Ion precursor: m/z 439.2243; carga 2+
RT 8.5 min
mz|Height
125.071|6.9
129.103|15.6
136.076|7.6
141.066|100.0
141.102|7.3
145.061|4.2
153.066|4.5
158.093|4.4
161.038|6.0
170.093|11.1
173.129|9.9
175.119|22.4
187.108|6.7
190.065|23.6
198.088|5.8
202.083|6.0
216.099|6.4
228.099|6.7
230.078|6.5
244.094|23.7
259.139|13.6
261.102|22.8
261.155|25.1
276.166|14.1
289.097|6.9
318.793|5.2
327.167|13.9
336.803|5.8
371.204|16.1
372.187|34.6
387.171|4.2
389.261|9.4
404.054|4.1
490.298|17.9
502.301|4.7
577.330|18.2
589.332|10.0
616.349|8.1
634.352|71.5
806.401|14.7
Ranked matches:
  AD[Carbamidomethyl]GSTITR: fair, 80%
  [Carbamidomethyl]-ADGSTITR: speculative, 10%
Precursor neutral mass: 876.434 Da
Identified fragments, assuming the first: 175.119 y1 | 276.166 y2 | 490.298 y4 | 577.330 y5 | 634.352 y6 | 806.401 y7 | 244.094 b2 | 158.093 y1-NH3 | 259.139 y2-NH3 | 216.099 a2

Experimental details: The peptides result from digestion with trypsin. The mass spectrometer used was Q Exactive HF, with HCD as the fragmentation method.